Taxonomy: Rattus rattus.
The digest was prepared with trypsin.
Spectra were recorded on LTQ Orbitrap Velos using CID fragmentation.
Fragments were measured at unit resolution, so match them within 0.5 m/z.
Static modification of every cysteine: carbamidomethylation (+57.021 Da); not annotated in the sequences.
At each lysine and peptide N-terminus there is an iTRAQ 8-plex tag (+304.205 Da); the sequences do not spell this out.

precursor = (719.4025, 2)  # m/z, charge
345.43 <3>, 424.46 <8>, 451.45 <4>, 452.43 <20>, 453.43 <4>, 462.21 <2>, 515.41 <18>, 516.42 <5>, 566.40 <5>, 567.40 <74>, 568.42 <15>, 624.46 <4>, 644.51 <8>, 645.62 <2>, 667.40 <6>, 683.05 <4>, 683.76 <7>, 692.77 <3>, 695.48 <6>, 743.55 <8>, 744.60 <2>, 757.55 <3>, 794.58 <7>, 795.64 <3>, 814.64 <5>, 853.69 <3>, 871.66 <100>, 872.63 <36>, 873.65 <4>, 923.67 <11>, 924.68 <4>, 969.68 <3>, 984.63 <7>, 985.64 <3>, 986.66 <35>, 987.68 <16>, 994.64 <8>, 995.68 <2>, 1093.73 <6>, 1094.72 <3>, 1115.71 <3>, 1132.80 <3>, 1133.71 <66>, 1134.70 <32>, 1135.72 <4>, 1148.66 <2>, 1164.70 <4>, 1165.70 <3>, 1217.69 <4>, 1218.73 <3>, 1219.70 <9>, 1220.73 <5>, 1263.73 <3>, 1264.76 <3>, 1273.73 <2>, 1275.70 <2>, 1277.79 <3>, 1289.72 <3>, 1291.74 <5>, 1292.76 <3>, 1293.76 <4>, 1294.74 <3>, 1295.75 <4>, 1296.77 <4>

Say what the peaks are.
345.43 → y3
424.46 → a1
452.43 → b1
453.43 → b1 M+1
515.41 → y5
516.42 → y5 M+1
567.40 → b2
568.42 → b2 M+1
624.46 → b3
644.51 → y6
645.62 → y6 M+1
667.40 → a4
695.48 → b4
743.55 → y7
744.60 → y7 M+1
794.58 → b5
795.64 → b5 M+1
814.64 → y8
853.69 → y9-H2O
871.66 → y9
872.63 → y9 M+1
923.67 → b6
924.68 → b6 M+1
969.68 → y10-NH3
986.66 → y10
987.68 → y10 M+1
994.64 → b7
995.68 → b7 M+1
1093.73 → b8
1094.72 → b8 M+1
1164.70 → b9
1165.70 → b9 M+1
1263.73 → b10
1264.76 → b10 M+1

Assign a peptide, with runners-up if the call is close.
- FDGAVEAVAVR [99%]

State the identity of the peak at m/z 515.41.
The m/z 515.41 peak is y5, meaning the last 5 residues (AVAVR), charge 1+.

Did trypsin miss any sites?
It has none.

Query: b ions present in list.
b1, b2, b3, b4, b5, b6, b7, b8, b9 and b10.